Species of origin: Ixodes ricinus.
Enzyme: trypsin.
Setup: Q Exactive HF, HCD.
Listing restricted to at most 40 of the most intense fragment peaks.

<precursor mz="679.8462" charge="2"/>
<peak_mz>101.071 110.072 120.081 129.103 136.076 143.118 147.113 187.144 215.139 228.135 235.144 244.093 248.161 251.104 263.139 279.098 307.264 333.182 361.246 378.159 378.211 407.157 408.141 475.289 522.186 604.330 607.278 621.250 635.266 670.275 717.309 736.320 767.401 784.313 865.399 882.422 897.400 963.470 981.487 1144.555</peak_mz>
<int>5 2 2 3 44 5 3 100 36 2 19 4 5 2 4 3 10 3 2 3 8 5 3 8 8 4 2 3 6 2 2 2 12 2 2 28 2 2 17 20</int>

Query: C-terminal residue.
K = lysine.

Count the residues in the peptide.
Residue count: 11.

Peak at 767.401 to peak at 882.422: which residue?
Gap 115.021: aspartate (D), residue mass 115.027.

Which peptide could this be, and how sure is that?
1. TLYVDYENITK | confident, 99%

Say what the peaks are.
a2	187.144
imm Y	136.076
b2	215.139
y7	882.422
y9	1144.555
internal YV-CO	235.144
y8	981.487
y6	767.401
internal DYEN	522.186
y4	475.289
y2	248.161
internal YEN	407.157
y5	604.330
internal YV	263.139
internal EN	244.093
internal DYE	408.141
internal DY	279.098
y1-H2O	129.103
y1	147.113
y3	361.246
y7-NH3	865.399
internal NI	228.135
internal DY-CO	251.104
y8-H2O	963.470